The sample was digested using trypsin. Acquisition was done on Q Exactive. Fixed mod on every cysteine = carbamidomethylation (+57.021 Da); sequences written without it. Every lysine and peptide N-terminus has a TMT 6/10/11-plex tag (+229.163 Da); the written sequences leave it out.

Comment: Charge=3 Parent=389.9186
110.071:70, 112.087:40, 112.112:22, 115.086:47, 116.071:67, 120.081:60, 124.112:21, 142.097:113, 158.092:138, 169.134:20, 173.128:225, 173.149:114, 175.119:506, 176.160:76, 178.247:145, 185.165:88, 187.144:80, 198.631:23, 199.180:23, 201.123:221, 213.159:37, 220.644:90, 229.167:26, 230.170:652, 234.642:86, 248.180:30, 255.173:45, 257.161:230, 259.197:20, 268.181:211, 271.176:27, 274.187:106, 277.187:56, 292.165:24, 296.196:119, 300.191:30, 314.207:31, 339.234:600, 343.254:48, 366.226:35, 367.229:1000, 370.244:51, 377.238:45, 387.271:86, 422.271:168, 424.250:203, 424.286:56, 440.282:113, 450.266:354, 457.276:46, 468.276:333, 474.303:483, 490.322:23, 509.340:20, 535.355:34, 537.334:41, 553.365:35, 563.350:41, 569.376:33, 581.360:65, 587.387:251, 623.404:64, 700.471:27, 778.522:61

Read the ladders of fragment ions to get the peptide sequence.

The neutral mass calculated from the precursor m/z 389.9186 and charge 3+ is 1166.734 Da.

y series, read from the C-terminus, starting from water plus a proton (19.018):
y1 175.119: +156.101 = R
y2 274.187: +99.068 = V
y3 387.271: +113.084 = L/I
y4 474.303: +87.032 = S
y5 587.387: +113.084 = L/I
y6 700.471: +113.084 = L/I
From the last y ion to the whole peptide (MH+): 467.27 = maybe H + T, after taking off the terminal +229.16; order not shown

From the N-terminus, the b series, with one proton (1.007) as its origin:
b1 367.229: +366.222 = H with the terminal +229.16
b2 468.276: +101.047 = T
b3 581.360: +113.084 = L/I

The matching peptide is HTLLSLVR; 1166.734 Da is its calculated mass. Note that the steps do not separate L from I.

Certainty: 99%
Peaks accounted for: imm. H 110.071; imm. R-NH3 112.087; y1-NH3 158.092; LS-CO internal 173.128; y1 175.119; LV-CO internal 185.165; LS internal 201.123; LV internal 213.159; tag ion 230.170; b2(2+) 234.642; y2-NH3 257.161; y2 274.187; LLS-H2O internal 296.196; SLV internal 300.191; LLS internal 314.207; a1 339.234; b1 367.229; y3-NH3 370.244; y3 387.271; a2 440.282; b2-H2O 450.266; y4-NH3 457.276; b2 468.276; y4 474.303; a3 553.365; b3-H2O 563.350; y5-H2O 569.376; b3 581.360; y5 587.387; y6 700.471